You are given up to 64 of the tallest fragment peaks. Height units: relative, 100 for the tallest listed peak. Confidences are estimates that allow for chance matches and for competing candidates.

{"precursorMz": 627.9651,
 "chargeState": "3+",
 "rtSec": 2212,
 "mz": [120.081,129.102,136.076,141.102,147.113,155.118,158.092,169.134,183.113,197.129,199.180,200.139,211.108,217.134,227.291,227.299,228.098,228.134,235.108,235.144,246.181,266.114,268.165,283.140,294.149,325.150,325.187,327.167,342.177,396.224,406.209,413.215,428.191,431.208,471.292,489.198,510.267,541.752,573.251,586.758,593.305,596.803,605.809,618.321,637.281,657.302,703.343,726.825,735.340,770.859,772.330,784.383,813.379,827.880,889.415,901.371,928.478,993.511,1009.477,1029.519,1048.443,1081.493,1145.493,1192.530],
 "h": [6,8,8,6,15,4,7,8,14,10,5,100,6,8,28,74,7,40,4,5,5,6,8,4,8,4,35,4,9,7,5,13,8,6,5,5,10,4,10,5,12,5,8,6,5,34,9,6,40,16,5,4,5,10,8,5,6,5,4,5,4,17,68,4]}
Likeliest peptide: NLNAPVQPFEDPEHM(+15.99)K
Reliability: high
Formula: C82H124N22O27S
Calculated monoisotopic mass: 1880.8727 Da
Intensity explained: 67%
Bond coverage: 13 of 15
From protein: Prolow-density lipoprotein receptor-related protein 1 (LRP1, Q07954)
Location: 2219-2234
Protein's organism: Homo sapiens
Observed mass: 1880.873 Da
Residues whose order the peaks leave open: N1-L2, P12-E13
Peak labels: y1 +K at 147.113, y2 +M(+15.99) at 294.149, y3 +H at 431.208, y5 +PE at 657.302, y6 +D at 772.330, y7 +E at 901.371, y8 +F at 1048.443, y9 +P at 1145.493, y9^2 at 573.251, y10^2 +Q at 637.281, y12^2 +PV at 735.340, y13^2 +A at 770.859, y14^2 +N at 827.880, b2 +NL at 228.134, b3 +N at 342.177, b4 +A at 413.215, b5 +P at 510.267, y1-H2O at 129.102, y5-CH4SO at 593.305, y9-CH4SO at 1081.493, y12-CH4SO^2 at 703.343, y12-NH3^2 at 726.825, b2-NH3 at 211.108, b3-NH3 at 325.150, a2 at 200.139, internal PV-CO at 169.134, internal PV at 197.129, internal APV at 268.165, internal NAP at 283.140, internal PVQ at 325.187, internal LNAP at 396.224, internal PFED at 489.198, imm F at 120.081

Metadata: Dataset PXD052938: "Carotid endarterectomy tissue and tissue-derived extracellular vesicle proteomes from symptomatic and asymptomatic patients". The specimen is from Homo sapiens. The proteins underwent trypsin digestion. MS2 spectra: HCD, acquired on Orbitrap Exploris 480.